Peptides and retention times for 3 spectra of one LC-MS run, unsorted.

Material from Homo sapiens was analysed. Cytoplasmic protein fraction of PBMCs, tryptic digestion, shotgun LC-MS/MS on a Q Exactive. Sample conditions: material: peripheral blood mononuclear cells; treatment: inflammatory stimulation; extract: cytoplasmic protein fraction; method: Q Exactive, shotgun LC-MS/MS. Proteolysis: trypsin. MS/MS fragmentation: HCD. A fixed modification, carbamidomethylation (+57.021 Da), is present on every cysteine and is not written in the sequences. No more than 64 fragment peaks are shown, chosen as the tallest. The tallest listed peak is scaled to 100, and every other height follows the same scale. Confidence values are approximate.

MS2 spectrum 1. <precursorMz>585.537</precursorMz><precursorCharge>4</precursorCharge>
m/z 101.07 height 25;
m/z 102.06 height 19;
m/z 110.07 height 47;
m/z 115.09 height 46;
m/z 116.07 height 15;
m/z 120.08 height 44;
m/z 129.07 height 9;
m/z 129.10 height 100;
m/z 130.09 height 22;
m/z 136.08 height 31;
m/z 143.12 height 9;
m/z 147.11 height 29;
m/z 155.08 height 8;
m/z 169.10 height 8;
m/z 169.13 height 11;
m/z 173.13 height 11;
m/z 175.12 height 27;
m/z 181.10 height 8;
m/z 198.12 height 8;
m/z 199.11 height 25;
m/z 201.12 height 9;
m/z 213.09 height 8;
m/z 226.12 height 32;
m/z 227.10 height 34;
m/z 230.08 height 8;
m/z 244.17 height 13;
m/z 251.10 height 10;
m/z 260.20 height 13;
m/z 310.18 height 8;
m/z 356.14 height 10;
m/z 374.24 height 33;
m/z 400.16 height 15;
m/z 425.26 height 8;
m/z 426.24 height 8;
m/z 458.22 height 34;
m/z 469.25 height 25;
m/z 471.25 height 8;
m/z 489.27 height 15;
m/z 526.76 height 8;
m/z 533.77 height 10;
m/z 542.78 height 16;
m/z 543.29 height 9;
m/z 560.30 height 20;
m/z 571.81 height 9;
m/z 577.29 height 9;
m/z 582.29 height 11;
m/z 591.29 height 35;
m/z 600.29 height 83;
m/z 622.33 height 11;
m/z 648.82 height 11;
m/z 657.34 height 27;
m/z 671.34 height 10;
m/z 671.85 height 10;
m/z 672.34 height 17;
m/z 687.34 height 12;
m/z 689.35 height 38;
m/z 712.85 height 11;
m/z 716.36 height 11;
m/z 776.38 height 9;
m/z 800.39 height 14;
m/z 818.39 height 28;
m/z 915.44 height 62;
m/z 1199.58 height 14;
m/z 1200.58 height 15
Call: FDHLRKEASDPQPEEADGGLK (confidence 0.99)
Labelled peaks:
m/z 101.07 height 25 ion imm Q;
m/z 102.06 height 19 ion imm E;
m/z 110.07 height 47 ion imm H;
m/z 115.09 height 46 ion unassigned;
m/z 116.07 height 15 ion unassigned;
m/z 120.08 height 44 ion imm F;
m/z 129.07 height 9 ion unassigned;
m/z 129.10 height 100 ion y(1)-H2O;
m/z 130.09 height 22 ion y(1)-NH3;
m/z 136.08 height 31 ion unassigned;
m/z 143.12 height 9 ion unassigned;
m/z 147.11 height 29 ion y(1);
m/z 155.08 height 8 ion unassigned;
m/z 169.10 height 8 ion unassigned;
m/z 169.13 height 11 ion unassigned;
m/z 173.13 height 11 ion unassigned;
m/z 175.12 height 27 ion unassigned;
m/z 181.10 height 8 ion unassigned;
m/z 198.12 height 8 ion int(PQ-CO);
m/z 199.11 height 25 ion int(PE-CO);
m/z 201.12 height 9 ion unassigned;
m/z 213.09 height 8 ion int(DP);
m/z 226.12 height 32 ion int(PQ);
m/z 227.10 height 34 ion int(PE);
m/z 230.08 height 8 ion int(DGG);
m/z 244.17 height 13 ion unassigned;
m/z 251.10 height 10 ion unassigned;
m/z 260.20 height 13 ion y(2);
m/z 310.18 height 8 ion unassigned;
m/z 356.14 height 10 ion int(PEE);
m/z 374.24 height 33 ion y(4);
m/z 400.16 height 15 ion b(3);
m/z 425.26 height 8 ion unassigned;
m/z 426.24 height 8 ion unassigned;
m/z 458.22 height 34 ion y(9)²⁺;
m/z 469.25 height 25 ion unassigned;
m/z 471.25 height 8 ion y(5)-H2O;
m/z 489.27 height 15 ion y(5);
m/z 526.76 height 8 ion unassigned;
m/z 533.77 height 10 ion b(9)-H2O²⁺;
m/z 542.78 height 16 ion b(9)²⁺;
m/z 543.29 height 9 ion unassigned;
m/z 560.30 height 20 ion y(6);
m/z 571.81 height 9 ion unassigned;
m/z 577.29 height 9 ion unassigned;
m/z 582.29 height 11 ion unassigned;
m/z 591.29 height 35 ion b(10)-H2O²⁺;
m/z 600.29 height 83 ion b(10)²⁺;
m/z 622.33 height 11 ion unassigned;
m/z 648.82 height 11 ion b(11)²⁺;
m/z 657.34 height 27 ion unassigned;
m/z 671.34 height 10 ion y(7)-H2O;
m/z 671.85 height 10 ion unassigned;
m/z 672.34 height 17 ion unassigned;
m/z 687.34 height 12 ion unassigned;
m/z 689.35 height 38 ion y(7);
m/z 712.85 height 11 ion b(12)²⁺;
m/z 716.36 height 11 ion unassigned;
m/z 776.38 height 9 ion unassigned;
m/z 800.39 height 14 ion unassigned;
m/z 818.39 height 28 ion y(8);
m/z 915.44 height 62 ion y(9);
m/z 1199.58 height 14 ion b(10);
m/z 1200.58 height 15 ion b(10) M+1
RT (min): 14.4

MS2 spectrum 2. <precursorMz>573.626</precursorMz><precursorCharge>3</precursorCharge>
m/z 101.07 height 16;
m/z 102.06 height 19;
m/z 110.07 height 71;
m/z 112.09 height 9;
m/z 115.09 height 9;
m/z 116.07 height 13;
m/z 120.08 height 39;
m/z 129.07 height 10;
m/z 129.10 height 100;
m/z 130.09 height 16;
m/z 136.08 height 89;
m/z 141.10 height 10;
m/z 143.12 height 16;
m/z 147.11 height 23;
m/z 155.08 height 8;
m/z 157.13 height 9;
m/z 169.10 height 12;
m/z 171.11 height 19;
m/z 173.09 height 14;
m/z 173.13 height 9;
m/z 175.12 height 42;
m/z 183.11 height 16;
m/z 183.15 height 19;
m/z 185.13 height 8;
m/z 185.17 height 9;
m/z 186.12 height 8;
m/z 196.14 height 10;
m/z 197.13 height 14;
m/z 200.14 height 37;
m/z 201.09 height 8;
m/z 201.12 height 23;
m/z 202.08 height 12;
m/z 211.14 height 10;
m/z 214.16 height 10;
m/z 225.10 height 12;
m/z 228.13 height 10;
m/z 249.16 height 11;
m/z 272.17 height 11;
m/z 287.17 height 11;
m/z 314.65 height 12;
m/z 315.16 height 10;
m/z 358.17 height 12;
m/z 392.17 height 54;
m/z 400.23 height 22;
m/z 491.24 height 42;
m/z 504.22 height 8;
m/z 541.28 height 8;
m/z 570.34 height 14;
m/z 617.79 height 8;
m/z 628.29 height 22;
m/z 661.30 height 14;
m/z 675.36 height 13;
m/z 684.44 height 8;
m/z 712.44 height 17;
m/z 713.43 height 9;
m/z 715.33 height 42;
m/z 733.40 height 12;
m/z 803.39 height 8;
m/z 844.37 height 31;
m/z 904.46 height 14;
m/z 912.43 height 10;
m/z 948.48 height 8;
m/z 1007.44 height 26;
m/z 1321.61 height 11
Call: KGLVSGGLYESHVGCR (confidence 0.99)
Labelled peaks:
m/z 101.07 height 16 ion unassigned;
m/z 102.06 height 19 ion imm E;
m/z 110.07 height 71 ion imm H;
m/z 112.09 height 9 ion imm R-NH3;
m/z 115.09 height 9 ion unassigned;
m/z 116.07 height 13 ion unassigned;
m/z 120.08 height 39 ion unassigned;
m/z 129.07 height 10 ion unassigned;
m/z 129.10 height 100 ion unassigned;
m/z 130.09 height 16 ion unassigned;
m/z 136.08 height 89 ion imm Y;
m/z 141.10 height 10 ion b(3)-H2O²⁺;
m/z 143.12 height 16 ion int(GL-CO);
m/z 147.11 height 23 ion unassigned;
m/z 155.08 height 8 ion unassigned;
m/z 157.13 height 9 ion unassigned;
m/z 169.10 height 12 ion b(2)-NH3;
m/z 171.11 height 19 ion int(GL);
m/z 173.09 height 14 ion unassigned;
m/z 173.13 height 9 ion unassigned;
m/z 175.12 height 42 ion y(1);
m/z 183.11 height 16 ion unassigned;
m/z 183.15 height 19 ion unassigned;
m/z 185.13 height 8 ion unassigned;
m/z 185.17 height 9 ion unassigned;
m/z 186.12 height 8 ion b(2);
m/z 196.14 height 10 ion unassigned;
m/z 197.13 height 14 ion unassigned;
m/z 200.14 height 37 ion unassigned;
m/z 201.09 height 8 ion unassigned;
m/z 201.12 height 23 ion unassigned;
m/z 202.08 height 12 ion int(SGG);
m/z 211.14 height 10 ion unassigned;
m/z 214.16 height 10 ion unassigned;
m/z 225.10 height 12 ion int(SH);
m/z 228.13 height 10 ion int(GGL);
m/z 249.16 height 11 ion unassigned;
m/z 272.17 height 11 ion unassigned;
m/z 287.17 height 11 ion unassigned;
m/z 314.65 height 12 ion y(5)²⁺;
m/z 315.16 height 10 ion int(SGGL);
m/z 358.17 height 12 ion y(6)²⁺;
m/z 392.17 height 54 ion y(3);
m/z 400.23 height 22 ion unassigned;
m/z 491.24 height 42 ion y(4);
m/z 504.22 height 8 ion y(8)²⁺;
m/z 541.28 height 8 ion unassigned;
m/z 570.34 height 14 ion unassigned;
m/z 617.79 height 8 ion y(11)²⁺;
m/z 628.29 height 22 ion y(5);
m/z 661.30 height 14 ion y(12)²⁺;
m/z 675.36 height 13 ion unassigned;
m/z 684.44 height 8 ion a(8);
m/z 712.44 height 17 ion b(8);
m/z 713.43 height 9 ion unassigned;
m/z 715.33 height 42 ion y(6);
m/z 733.40 height 12 ion unassigned;
m/z 803.39 height 8 ion unassigned;
m/z 844.37 height 31 ion y(7);
m/z 904.46 height 14 ion unassigned;
m/z 912.43 height 10 ion unassigned;
m/z 948.48 height 8 ion unassigned;
m/z 1007.44 height 26 ion y(8);
m/z 1321.61 height 11 ion y(12)
RT (min): 23.1

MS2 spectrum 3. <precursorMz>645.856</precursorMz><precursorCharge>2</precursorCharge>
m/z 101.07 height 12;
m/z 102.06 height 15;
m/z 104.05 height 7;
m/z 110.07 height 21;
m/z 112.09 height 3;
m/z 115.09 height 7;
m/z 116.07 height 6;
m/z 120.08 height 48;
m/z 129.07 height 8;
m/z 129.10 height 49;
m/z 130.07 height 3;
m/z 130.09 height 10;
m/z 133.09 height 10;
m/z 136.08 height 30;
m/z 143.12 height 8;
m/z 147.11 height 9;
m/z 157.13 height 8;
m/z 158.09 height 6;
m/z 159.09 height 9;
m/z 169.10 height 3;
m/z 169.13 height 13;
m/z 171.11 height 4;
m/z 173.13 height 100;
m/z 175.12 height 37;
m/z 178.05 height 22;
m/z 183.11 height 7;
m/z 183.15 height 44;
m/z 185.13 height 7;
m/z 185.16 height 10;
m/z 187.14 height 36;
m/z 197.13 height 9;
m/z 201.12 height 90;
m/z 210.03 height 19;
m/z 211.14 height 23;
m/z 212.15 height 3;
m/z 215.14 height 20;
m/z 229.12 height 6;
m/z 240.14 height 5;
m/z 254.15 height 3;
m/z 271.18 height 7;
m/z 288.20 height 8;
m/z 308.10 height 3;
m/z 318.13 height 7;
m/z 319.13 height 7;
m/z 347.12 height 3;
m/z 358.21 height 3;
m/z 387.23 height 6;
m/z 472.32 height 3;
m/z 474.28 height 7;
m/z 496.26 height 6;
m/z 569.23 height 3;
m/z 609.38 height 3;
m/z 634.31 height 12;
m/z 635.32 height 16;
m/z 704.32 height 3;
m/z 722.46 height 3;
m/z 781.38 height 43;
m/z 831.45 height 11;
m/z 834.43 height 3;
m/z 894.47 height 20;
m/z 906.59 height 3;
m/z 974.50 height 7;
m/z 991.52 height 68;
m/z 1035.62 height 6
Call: SLVPLFCWLR (confidence 0.99)
Labelled peaks:
m/z 101.07 height 12 ion unassigned;
m/z 102.06 height 15 ion unassigned;
m/z 104.05 height 7 ion unassigned;
m/z 110.07 height 21 ion unassigned;
m/z 112.09 height 3 ion imm R-NH3;
m/z 115.09 height 7 ion unassigned;
m/z 116.07 height 6 ion unassigned;
m/z 120.08 height 48 ion imm F;
m/z 129.07 height 8 ion unassigned;
m/z 129.10 height 49 ion unassigned;
m/z 130.07 height 3 ion unassigned;
m/z 130.09 height 10 ion unassigned;
m/z 133.09 height 10 ion unassigned;
m/z 136.08 height 30 ion unassigned;
m/z 143.12 height 8 ion unassigned;
m/z 147.11 height 9 ion unassigned;
m/z 157.13 height 8 ion unassigned;
m/z 158.09 height 6 ion y(1)-NH3;
m/z 159.09 height 9 ion imm W;
m/z 169.10 height 3 ion unassigned;
m/z 169.13 height 13 ion int(VP-CO);
m/z 171.11 height 4 ion unassigned;
m/z 173.13 height 100 ion a(2);
m/z 175.12 height 37 ion y(1);
m/z 178.05 height 22 ion unassigned;
m/z 183.11 height 7 ion b(2)-H2O;
m/z 183.15 height 44 ion int(PL-CO);
m/z 185.13 height 7 ion unassigned;
m/z 185.16 height 10 ion unassigned;
m/z 187.14 height 36 ion unassigned;
m/z 197.13 height 9 ion int(VP);
m/z 201.12 height 90 ion b(2);
m/z 210.03 height 19 ion unassigned;
m/z 211.14 height 23 ion int(PL);
m/z 212.15 height 3 ion int(PL) M+1;
m/z 215.14 height 20 ion unassigned;
m/z 229.12 height 6 ion unassigned;
m/z 240.14 height 5 ion unassigned;
m/z 254.15 height 3 ion unassigned;
m/z 271.18 height 7 ion y(2)-NH3;
m/z 288.20 height 8 ion y(2);
m/z 308.10 height 3 ion int(FC);
m/z 318.13 height 7 ion unassigned;
m/z 319.13 height 7 ion unassigned;
m/z 347.12 height 3 ion int(CW);
m/z 358.21 height 3 ion int(PLF);
m/z 387.23 height 6 ion unassigned;
m/z 472.32 height 3 ion unassigned;
m/z 474.28 height 7 ion y(3);
m/z 496.26 height 6 ion y(7)²⁺;
m/z 569.23 height 3 ion unassigned;
m/z 609.38 height 3 ion unassigned;
m/z 634.31 height 12 ion y(4);
m/z 635.32 height 16 ion unassigned;
m/z 704.32 height 3 ion int(PLFCW);
m/z 722.46 height 3 ion unassigned;
m/z 781.38 height 43 ion y(5);
m/z 831.45 height 11 ion unassigned;
m/z 834.43 height 3 ion unassigned;
m/z 894.47 height 20 ion y(6);
m/z 906.59 height 3 ion unassigned;
m/z 974.50 height 7 ion y(7)-NH3;
m/z 991.52 height 68 ion y(7);
m/z 1035.62 height 6 ion unassigned
RT (min): 224.4